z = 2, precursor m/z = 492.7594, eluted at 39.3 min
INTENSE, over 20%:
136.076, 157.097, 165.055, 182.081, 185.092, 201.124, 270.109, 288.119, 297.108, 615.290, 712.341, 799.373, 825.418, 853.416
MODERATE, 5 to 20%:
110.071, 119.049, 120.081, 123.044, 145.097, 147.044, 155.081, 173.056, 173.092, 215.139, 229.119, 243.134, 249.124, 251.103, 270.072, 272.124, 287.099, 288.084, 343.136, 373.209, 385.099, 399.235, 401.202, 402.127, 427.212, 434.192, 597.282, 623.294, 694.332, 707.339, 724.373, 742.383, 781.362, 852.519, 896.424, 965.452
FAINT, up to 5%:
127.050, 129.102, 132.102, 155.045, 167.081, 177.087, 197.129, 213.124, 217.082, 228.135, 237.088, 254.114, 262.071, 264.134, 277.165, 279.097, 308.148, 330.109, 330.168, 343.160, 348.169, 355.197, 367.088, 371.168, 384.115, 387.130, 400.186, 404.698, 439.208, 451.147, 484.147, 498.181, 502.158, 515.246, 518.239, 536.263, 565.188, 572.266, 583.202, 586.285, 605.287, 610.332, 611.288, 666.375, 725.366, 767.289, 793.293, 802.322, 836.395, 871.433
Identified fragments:
132.102,y1 +I
586.285,y6
742.383,y7 +R
871.433,y8 +E
243.134,b2 +LE
399.235,b3 +R
610.332,b6 +PGG
724.373,b7 +N
853.416,b8 +E
427.212,b8^2+
725.366,y7-NH3
836.395,b8-NH3
215.139,a2
825.418,a8
First choice: LERPGGNEI
Confidence: 0.90
Mods: none | Chemical formula: C41H69N13O15 | Intensity explained: 12% | Protein match: Fibrinogen alpha chain (FGA, P02671) | Organism: Homo sapiens | Neutral mass: 983.504 Da
Looks chimeric with: ATDINGDDY [z=2] - b2 173.092, y1 182.081, b3 288.119, y2 297.108, b4 401.202, b5 515.246, b6 572.266, y5 583.202, b8 802.322

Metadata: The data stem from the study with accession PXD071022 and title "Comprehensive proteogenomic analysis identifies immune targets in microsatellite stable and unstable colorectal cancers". The sample was taken from Homo sapiens. Digestion enzyme: none used. For these measurements the instrument was Orbitrap Ascend.